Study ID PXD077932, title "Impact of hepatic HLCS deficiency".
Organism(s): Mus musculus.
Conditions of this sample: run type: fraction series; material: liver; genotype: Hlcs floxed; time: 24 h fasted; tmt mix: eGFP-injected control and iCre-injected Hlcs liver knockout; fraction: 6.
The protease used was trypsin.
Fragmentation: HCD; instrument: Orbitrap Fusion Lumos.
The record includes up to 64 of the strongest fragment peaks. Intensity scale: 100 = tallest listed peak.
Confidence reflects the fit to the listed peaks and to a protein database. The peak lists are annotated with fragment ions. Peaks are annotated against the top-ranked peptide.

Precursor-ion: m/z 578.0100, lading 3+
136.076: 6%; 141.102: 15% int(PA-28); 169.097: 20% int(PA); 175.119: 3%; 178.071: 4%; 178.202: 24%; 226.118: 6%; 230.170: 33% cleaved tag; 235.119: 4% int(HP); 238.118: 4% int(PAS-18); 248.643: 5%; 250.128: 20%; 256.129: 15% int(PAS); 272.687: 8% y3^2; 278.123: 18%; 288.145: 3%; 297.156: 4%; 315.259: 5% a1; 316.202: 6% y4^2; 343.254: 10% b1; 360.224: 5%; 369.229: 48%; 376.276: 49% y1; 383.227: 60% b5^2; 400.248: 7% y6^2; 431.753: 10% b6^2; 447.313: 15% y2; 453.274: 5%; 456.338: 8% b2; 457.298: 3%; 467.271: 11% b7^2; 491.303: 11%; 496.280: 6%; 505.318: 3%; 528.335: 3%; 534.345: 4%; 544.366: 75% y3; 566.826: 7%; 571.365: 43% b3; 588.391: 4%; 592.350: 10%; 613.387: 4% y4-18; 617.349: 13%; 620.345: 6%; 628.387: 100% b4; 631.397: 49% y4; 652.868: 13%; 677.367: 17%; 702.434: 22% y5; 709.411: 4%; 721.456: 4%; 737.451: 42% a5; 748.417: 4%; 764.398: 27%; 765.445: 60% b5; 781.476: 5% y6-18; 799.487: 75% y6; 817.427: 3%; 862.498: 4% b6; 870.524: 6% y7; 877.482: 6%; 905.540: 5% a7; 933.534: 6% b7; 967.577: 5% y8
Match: [TMT6plex]-LLDGHPAPASPAK[TMT6plex]
P(correct): 0.99
Formula: C73[13C]8H132N18[15N]2O21
Calculated monoisotopic mass: 1731.0085 Da
Mass error: -0.2 ppm
Share of listed intensity explained: 72%
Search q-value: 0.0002
Order not shown by the fragments: none